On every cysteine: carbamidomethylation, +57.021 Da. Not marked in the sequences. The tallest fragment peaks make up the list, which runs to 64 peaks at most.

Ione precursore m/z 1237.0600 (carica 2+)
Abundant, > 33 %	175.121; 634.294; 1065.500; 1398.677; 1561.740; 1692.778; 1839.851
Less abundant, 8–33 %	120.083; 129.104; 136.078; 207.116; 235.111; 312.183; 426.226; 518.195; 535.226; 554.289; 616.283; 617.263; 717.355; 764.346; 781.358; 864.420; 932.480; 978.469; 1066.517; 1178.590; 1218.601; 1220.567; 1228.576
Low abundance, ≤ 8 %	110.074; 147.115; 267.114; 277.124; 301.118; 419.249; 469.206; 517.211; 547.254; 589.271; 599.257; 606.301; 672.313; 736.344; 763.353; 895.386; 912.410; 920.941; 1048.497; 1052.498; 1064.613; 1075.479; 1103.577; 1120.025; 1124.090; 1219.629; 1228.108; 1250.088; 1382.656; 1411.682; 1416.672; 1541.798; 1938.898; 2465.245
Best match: SFEGNVFMYYGLSNFYQNHR
Probability: 0.99
PTMs: none
Chemical formula: C114H153N29O32S
Calculated mass: 2472.0957 Da
Matched intensity: 80%
Source protein: Cell cycle control protein 50A (TMEM30A, Q9NV96)
Residues: 113-132
Organism: Homo sapiens
Neutral mass: 2472.105 Da
Order taken from the database: S1-F2, E3-N5, Y10-G11
Marked peaks: y1 (175.121), y2 (312.183), y3 (426.226), y4 (554.289), y5 (717.355), y6 (864.420), y7 (978.469), y8 (1065.500), y9 (1178.590), y11 (1398.677), y12 (1561.740), y13 (1692.778), y14 (1839.851), y15 (1938.898), y18^2+ (1120.025), b2 (235.111), b5 (535.226), b6 (634.294), b7 (781.358), b8 (912.410), b9 (1075.479), y10-NH3 (1218.601), b5-H2O (517.211), b5-NH3 (518.195), b6-H2O (616.283), b6-NH3 (617.263), b7-H2O (763.353), b7-NH3 (764.346), b8-NH3 (895.386), a2 (207.116), a6 (606.301), precursor-NH3^2+ (1228.576), int(FE) (277.124), int(EGN) (301.118), imm. H (110.074), imm. F (120.083), imm. Y (136.078)

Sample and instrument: Source organism: Homo sapiens. Digest: trypsin. Fragmentation was done with HCD.